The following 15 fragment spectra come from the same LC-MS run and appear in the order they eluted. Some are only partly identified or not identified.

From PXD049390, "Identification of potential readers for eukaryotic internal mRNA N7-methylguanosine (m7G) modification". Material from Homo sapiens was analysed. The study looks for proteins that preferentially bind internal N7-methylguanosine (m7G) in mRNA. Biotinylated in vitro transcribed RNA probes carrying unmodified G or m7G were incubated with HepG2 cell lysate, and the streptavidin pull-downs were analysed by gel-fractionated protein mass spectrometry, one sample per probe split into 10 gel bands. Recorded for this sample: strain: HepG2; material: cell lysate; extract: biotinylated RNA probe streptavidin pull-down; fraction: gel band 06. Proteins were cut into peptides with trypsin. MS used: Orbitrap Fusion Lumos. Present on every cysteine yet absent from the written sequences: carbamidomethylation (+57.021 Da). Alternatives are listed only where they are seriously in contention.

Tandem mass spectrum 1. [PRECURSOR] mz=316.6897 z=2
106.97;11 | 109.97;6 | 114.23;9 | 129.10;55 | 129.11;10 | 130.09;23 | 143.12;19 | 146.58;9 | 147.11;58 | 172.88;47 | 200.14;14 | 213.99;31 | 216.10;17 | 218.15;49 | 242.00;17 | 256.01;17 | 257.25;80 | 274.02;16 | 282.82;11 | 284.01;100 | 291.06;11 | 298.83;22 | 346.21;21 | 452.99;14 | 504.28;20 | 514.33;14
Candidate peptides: unknown

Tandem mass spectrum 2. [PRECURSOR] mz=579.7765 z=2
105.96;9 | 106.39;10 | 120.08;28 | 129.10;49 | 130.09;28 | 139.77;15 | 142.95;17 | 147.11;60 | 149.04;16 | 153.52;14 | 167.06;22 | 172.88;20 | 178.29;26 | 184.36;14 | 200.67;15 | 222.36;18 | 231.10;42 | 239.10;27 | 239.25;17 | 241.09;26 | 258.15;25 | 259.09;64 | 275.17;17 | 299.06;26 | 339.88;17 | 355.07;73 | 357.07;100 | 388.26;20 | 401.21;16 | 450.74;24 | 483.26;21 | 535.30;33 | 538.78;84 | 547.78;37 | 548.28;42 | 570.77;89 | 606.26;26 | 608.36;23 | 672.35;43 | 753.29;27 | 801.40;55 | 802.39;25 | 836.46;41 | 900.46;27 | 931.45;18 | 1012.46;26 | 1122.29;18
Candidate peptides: {"EEVEHM[Oxidation]IQK": 0.99}
Interpreted peaks: precursor-H2O^2+ = 570.77 | b2 = 259.09 | y1 = 147.11 | y6 = 801.40 | y1-H2O = 129.10 | y5 = 672.35 | a2 = 231.10 | precursor-CH4SO^2+ isotope = 548.28 | precursor-CH4SO^2+ = 547.78 | y4 = 535.30 | y1-NH3 = 130.09 | y7 = 900.46 | b6-H2O = 753.29 | b8 = 1012.46 | b5-H2O = 606.26 | b2-H2O = 241.09 | y2-NH3 = 258.15 | y7^2+ = 450.74 | y5-CH4SO = 608.36 | y3 = 388.26 | y2 = 275.17 | y6^2+ = 401.21

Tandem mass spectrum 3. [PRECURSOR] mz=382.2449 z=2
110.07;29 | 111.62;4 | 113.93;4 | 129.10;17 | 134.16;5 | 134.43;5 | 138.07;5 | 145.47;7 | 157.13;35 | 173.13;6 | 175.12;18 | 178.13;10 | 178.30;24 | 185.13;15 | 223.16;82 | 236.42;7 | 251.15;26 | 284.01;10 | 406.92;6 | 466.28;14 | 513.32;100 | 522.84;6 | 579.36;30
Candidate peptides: unassigned

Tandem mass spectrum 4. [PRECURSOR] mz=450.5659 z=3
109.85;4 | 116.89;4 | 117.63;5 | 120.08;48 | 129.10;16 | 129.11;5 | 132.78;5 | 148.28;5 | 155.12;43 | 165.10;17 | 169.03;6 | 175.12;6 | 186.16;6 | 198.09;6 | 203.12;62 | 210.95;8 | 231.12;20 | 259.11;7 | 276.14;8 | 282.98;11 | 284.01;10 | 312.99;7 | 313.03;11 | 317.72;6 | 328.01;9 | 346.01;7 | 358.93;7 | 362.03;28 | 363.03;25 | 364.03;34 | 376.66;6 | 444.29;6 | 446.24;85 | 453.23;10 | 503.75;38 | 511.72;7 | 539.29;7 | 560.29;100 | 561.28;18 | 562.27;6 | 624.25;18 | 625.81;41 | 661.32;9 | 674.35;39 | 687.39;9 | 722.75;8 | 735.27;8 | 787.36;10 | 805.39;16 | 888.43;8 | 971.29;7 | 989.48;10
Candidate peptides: {"VMITTSRDPSSR": 0.99}
Interpreted peaks: y10^2+ = 560.29 | y4 = 446.24 | a2 = 203.12 | y11^2+ = 625.81 | y9^2+ = 503.75 | b2 = 231.12 | y9-NH3 = 989.48 | y8^2+ = 453.23 | y1 = 175.12 | imm R = 129.11

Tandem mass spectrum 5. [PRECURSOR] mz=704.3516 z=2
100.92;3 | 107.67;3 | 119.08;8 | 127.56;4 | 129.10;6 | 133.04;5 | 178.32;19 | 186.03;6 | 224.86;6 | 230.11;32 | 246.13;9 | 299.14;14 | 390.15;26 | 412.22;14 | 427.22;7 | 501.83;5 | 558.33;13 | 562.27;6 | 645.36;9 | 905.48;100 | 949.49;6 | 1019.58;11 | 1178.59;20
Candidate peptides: {"TQCIPYSPKGEK": 0.90}
Interpreted peaks: y8 = 905.48 | b2 = 230.11 | b3 = 390.15 | y10 = 1178.59 | internal-PKGE = 412.22 | y5 = 558.33 | y6 = 645.36 | y1-H2O = 129.10 | imm C(cam) = 133.04

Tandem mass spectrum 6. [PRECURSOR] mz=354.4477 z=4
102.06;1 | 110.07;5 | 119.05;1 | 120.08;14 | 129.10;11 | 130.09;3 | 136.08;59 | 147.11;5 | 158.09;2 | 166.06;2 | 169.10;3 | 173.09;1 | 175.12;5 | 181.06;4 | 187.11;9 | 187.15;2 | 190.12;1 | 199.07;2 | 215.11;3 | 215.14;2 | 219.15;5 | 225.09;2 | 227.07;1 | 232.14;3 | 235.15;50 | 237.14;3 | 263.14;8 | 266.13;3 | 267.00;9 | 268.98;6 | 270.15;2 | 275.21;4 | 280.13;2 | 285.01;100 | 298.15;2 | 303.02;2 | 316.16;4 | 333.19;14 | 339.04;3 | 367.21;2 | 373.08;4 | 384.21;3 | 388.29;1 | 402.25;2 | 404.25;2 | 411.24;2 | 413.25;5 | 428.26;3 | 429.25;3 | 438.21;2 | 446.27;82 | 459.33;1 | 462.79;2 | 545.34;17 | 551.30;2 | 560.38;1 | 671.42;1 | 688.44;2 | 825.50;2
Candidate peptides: {"EDVFVHQTAIKK": 0.90}
Interpreted peaks: imm F = 120.08 | y1-H2O = 129.10 | y1 = 147.11 | y7^2+ = 413.25 | imm H = 110.07 | y2 = 275.21 | y11^3+ = 429.25 | y1-NH3 = 130.09 | y8^2+ = 462.79 | y6 = 688.44 | y7-H2O^2+ = 404.25 | y7 = 825.50 | b2-H2O = 227.07 | y4 = 459.33 | y5 = 560.38 | y3 = 388.29 | a1 = 102.06

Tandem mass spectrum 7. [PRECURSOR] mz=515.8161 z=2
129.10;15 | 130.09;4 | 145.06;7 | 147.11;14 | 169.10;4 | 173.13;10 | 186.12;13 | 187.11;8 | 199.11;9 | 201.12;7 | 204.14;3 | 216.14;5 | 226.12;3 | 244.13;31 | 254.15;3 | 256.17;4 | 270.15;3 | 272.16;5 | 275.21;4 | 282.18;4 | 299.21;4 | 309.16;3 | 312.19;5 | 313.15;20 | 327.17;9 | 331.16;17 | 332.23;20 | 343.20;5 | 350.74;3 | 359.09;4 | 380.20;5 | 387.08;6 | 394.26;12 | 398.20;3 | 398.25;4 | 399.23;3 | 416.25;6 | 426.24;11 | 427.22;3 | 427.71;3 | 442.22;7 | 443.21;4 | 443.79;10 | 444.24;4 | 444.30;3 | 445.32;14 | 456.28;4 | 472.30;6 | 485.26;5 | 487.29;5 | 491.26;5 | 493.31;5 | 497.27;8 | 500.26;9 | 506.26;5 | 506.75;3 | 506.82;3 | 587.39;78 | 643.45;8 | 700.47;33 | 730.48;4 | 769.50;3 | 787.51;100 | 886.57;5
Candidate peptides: {"SGVGKTALVAK": 0.80}
Interpreted peaks: y8 = 787.51 | b3 = 244.13 | y1-H2O = 129.10 | y1 = 147.11 | y8^2+ = 394.26 | y9^2+ = 443.79 | y2-NH3 = 201.12 | b2 = 145.06 | y10^2+ = 472.30 | a3 = 216.14 | y9 = 886.57 | y3-H2O = 299.21 | y1-NH3 = 130.09 | y7 = 730.48 | y8-H2O = 769.50 | b3-H2O = 226.12

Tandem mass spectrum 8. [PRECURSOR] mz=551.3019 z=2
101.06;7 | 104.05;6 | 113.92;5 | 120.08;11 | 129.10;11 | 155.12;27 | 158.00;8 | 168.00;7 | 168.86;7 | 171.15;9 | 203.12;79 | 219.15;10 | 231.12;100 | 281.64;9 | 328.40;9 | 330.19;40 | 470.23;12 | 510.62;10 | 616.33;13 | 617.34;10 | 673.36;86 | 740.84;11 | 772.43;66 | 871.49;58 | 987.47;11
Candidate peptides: {"VMVVGPTDVGK": 0.90}
Interpreted peaks: b2 = 231.12 | y7 = 673.36 | a2 = 203.12 | y8 = 772.43 | y9 = 871.49 | b3 = 330.19 | y6 = 616.33 | internal-PTDVG = 470.23 | y1-H2O = 129.10 | imm M = 104.05

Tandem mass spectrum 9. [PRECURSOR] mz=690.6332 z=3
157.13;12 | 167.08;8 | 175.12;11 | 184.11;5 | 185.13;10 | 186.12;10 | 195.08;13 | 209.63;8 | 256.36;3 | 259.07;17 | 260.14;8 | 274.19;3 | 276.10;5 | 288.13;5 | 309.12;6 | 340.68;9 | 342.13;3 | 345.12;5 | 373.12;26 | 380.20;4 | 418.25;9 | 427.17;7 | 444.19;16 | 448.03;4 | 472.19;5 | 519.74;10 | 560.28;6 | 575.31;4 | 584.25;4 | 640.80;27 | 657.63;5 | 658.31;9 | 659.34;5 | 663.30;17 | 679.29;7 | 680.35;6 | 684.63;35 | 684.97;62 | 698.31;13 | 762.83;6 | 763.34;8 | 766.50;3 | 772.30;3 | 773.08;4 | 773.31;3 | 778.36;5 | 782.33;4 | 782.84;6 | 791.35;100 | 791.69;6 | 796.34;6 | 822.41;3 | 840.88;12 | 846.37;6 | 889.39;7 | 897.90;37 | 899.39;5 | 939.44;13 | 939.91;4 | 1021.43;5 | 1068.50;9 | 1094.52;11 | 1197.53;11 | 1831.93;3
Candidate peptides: {"QM[Oxidation]NVGEDLENEDFDSRR": 0.99}
Interpreted peaks: y13^2+ = 791.35 | precursor-NH3^3+ = 684.97 | y15^2+ = 897.90 | precursor-H2O^3+ = 684.63 | y10^2+ = 640.80 | b3-NH3 = 373.12 | b2-NH3 = 259.07 | y11^2+ = 698.31 | y14^2+ = 840.88 | y1 = 175.12 | y8^2+ = 519.74 | y5^2+ = 340.68 | y3 = 418.25 | y3^2+ = 209.63 | y15-NH3^2+ = 889.39 | y13-NH3^2+ = 782.84 | y5 = 680.35 | y12^2+ = 762.83 | b4-NH3 = 472.19 | y6-NH3 = 778.36 | b2 = 276.10 | y8-NH3 = 1021.43 | y13-H2O^2+ = 782.33 | b7-H2O = 772.30

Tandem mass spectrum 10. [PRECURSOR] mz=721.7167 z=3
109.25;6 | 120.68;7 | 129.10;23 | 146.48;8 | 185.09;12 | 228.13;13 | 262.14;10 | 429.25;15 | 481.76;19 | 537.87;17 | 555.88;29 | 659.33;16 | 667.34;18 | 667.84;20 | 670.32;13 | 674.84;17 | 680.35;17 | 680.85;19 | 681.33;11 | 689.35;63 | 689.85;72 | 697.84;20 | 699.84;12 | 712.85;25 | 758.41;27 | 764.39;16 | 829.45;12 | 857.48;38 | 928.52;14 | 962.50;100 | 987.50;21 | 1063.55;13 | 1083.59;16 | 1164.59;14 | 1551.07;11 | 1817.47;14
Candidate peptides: {"KVASVDSAVAATTPTSMATVQK": 0.90}
Interpreted peaks: y9 = 962.50 | b9 = 857.48 | b8 = 758.41 | y1-H2O = 129.10 | y9^2+ = 481.76 | y7 = 764.39 | b10 = 928.52 | y11 = 1164.59 | y10 = 1063.55

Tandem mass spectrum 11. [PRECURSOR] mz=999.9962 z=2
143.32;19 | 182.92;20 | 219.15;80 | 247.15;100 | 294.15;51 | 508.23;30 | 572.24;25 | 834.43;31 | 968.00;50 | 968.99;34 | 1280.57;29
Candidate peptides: {"FVVTGSKDETIHIYDM[Oxidation]K": 0.90}
Interpreted peaks: b2 = 247.15 | a2 = 219.15 | y2 = 294.15 | precursor-CH4SO^2+ = 968.00 | b8 = 834.43 | y10 = 1280.57 | y4 = 572.24

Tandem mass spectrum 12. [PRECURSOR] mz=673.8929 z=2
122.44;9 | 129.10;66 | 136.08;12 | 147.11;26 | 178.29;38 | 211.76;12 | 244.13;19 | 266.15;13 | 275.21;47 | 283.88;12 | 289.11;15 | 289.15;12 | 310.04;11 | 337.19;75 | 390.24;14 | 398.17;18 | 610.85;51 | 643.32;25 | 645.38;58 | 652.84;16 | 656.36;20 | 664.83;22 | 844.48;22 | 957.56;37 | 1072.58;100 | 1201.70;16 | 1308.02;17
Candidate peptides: {"RNPIYSLIDKK": 0.90}
Interpreted peaks: b9 = 1072.58 | y1-H2O = 129.10 | y2 = 275.21 | b8 = 957.56 | y1 = 147.11 | b7 = 844.48 | y3 = 390.24 | imm Y = 136.08

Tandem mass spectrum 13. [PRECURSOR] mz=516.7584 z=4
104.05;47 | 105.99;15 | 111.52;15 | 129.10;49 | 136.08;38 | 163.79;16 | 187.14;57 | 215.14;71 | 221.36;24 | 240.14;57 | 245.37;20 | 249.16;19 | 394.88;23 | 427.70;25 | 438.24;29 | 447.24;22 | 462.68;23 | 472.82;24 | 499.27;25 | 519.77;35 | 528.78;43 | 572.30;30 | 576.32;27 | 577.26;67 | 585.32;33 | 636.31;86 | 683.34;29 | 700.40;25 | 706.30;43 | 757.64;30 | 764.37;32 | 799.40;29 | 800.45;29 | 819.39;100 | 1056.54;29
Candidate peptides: {"EKPKPTPDYLMQLM[Oxidation]NDK": 0.90}
Interpreted peaks: y5 = 636.31 | b2-H2O = 240.14 | y1-H2O = 129.10 | imm M = 104.05 | b9^2+ = 528.78 | imm Y = 136.08 | b9-H2O^2+ = 519.77 | b10^2+ = 585.32 | y6 = 764.37 | b8-H2O^2+ = 438.24 | b9 = 1056.54 | b10-H2O^2+ = 576.32 | b8^2+ = 447.24

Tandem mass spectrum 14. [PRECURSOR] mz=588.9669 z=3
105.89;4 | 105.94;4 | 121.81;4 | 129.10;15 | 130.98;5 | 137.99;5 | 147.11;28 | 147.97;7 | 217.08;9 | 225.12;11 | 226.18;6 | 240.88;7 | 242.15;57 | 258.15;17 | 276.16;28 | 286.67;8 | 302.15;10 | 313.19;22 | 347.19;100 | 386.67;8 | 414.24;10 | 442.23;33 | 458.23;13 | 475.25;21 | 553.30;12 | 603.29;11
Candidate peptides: no reliable match

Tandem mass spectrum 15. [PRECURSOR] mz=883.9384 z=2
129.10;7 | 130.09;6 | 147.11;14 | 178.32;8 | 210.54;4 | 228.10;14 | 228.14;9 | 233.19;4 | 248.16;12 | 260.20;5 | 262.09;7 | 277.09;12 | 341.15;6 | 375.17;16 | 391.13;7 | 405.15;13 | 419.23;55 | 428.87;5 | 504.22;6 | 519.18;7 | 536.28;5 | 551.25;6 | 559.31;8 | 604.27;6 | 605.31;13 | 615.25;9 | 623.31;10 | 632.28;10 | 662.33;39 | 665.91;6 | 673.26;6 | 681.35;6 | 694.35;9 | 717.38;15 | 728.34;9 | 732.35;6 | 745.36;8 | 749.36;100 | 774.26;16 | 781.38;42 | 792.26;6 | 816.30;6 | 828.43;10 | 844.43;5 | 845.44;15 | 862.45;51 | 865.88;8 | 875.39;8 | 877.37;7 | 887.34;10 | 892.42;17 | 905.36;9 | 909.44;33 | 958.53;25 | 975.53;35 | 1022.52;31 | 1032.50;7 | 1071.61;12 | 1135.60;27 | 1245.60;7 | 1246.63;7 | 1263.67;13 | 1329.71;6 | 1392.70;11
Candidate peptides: {"LNM[Oxidation]EQLLQSASM[Oxidation]ELK": 0.99}
Interpreted peaks: y7 = 781.38 | y8 = 909.44 | y9 = 1022.52 | y10 = 1135.60 | y9-CH4SO = 958.53 | y8-NH3 = 892.42 | b3 = 375.17 | y7-CH4SO = 717.38 | y1 = 147.11 | y5-H2O = 605.31 | internal-M[Oxidation]EQ = 405.15 | y11 = 1263.67 | y10-CH4SO = 1071.61 | y12 = 1392.70 | b5 = 632.28 | y5 = 623.31 | b5-NH3 = 615.25 | y6 = 694.35 | b6-NH3 = 728.34 | b2 = 228.14 | b6 = 745.36 | y10-H2O^2+ = 559.31 | y11-NH3 = 1246.63 | y1-H2O = 129.10 | internal-NM[Oxidation]E = 391.13 | b4 = 504.22 | y1-NH3 = 130.09 | y4 = 536.28 | y2 = 260.20